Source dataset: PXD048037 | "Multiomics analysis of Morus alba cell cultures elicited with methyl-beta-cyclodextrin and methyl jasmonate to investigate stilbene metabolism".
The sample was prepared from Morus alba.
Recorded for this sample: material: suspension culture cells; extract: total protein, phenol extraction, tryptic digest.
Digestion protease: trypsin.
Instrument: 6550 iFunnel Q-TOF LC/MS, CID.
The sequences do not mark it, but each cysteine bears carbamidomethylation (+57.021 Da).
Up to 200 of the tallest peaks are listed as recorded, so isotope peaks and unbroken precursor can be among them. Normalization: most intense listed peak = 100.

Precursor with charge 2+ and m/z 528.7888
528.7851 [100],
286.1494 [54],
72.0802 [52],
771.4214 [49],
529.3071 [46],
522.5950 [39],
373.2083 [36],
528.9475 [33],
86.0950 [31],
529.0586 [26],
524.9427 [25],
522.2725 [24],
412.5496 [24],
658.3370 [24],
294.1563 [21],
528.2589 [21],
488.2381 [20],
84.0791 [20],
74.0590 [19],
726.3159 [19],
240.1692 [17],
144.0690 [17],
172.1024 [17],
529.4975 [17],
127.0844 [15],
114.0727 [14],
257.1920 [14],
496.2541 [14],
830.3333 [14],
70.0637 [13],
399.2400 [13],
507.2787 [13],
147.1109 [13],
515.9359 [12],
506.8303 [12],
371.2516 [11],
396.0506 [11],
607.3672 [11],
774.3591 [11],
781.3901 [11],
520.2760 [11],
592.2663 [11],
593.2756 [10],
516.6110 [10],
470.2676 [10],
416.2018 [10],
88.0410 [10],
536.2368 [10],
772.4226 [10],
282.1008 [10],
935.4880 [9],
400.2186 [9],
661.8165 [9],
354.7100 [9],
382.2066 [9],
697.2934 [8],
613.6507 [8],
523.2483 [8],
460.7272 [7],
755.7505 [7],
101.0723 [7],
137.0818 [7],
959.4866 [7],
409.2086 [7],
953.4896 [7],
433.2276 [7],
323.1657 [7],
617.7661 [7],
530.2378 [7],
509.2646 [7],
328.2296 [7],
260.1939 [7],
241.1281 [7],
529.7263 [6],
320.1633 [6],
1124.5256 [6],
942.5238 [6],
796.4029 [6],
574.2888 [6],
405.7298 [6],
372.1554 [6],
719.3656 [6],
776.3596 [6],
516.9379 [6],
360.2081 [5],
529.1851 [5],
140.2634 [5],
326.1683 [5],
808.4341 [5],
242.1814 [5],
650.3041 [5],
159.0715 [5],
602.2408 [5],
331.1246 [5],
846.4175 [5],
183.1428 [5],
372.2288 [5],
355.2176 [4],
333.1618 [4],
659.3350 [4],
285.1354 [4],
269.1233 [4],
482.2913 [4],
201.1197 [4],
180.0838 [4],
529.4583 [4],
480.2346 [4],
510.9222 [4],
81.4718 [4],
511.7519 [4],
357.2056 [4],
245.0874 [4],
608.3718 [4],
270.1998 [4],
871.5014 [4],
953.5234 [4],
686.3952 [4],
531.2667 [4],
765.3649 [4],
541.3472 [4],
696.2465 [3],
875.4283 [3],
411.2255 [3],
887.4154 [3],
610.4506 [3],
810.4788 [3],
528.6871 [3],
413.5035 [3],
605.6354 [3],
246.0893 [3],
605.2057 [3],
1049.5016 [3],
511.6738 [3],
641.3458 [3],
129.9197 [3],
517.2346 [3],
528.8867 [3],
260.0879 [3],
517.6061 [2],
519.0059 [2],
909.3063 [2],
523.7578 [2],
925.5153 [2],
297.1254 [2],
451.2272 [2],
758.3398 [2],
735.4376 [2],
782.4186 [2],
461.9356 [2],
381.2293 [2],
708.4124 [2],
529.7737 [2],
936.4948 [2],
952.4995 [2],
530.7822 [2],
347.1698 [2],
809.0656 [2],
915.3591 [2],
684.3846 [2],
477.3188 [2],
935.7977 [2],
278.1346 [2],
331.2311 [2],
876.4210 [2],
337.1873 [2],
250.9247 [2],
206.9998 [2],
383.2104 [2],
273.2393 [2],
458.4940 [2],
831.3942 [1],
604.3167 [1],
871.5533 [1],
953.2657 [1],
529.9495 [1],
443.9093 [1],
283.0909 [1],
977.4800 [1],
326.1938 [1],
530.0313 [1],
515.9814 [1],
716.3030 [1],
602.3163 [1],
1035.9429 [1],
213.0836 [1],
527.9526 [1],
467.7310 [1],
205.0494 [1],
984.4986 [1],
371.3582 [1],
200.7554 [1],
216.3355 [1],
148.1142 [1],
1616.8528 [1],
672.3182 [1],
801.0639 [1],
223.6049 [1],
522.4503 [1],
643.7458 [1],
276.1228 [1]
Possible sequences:
  NK[Carbamyl]LGLDPEK 0.90
Mods: carbamylation on K2 | Mass error: +1.8 ppm | Matched intensity: 27% | Cleavages seen: 6 of 8 | Precursor neutral mass: 1055.563 Da | Order not fixed by the main ion series: G4-L5, P7-E8
Interpreted peaks: immonium P (70.0637), immonium K-NH3 (84.0791), immonium L/I (86.0950), y1 (147.1109), y1 iso1 (148.1142), b2-NH3 (269.1233), b2 (286.1494), internal-LDP (326.1683), y3 (373.2083), b3-H2O (381.2293), b3-NH3 (382.2066), b3-NH3 iso1 (383.2104), b3 (399.2400), y4 (488.2381), prec-NH3^2 (520.2760), prec^2 (528.7851), y6 (658.3370), y6 iso1 (659.3350), y7 (771.4214), y7 iso1 (772.4226), y8 (942.5238)